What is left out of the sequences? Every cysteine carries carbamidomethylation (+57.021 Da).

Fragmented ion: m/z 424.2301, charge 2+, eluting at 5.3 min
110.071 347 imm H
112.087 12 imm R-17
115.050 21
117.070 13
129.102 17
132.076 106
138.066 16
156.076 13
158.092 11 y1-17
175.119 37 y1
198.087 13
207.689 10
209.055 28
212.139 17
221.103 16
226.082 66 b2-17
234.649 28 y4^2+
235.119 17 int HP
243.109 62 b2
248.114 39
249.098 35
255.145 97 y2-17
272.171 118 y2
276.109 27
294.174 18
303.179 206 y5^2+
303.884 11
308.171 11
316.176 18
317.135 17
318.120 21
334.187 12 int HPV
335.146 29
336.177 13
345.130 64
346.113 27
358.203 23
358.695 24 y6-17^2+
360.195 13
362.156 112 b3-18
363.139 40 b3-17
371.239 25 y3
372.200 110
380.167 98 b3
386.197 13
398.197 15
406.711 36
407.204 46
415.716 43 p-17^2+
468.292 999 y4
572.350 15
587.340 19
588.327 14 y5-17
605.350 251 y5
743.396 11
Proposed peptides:
- NQHPVPR, very strong, 99%
Error: -0.5 ppm | Bond coverage: 5 of 6

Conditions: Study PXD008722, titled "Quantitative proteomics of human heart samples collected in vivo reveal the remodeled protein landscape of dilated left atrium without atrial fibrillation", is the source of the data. Origin (species): Homo sapiens. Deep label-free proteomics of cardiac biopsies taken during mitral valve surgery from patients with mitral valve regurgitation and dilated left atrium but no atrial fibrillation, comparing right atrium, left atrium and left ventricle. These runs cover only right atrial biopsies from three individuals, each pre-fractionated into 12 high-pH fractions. Sample details: material: right atrium biopsy; clinical group: mitral valve regurgitation; fraction: 8. The protease used was trypsin. Peptides were fragmented with HCD and the spectra were recorded on Q Exactive.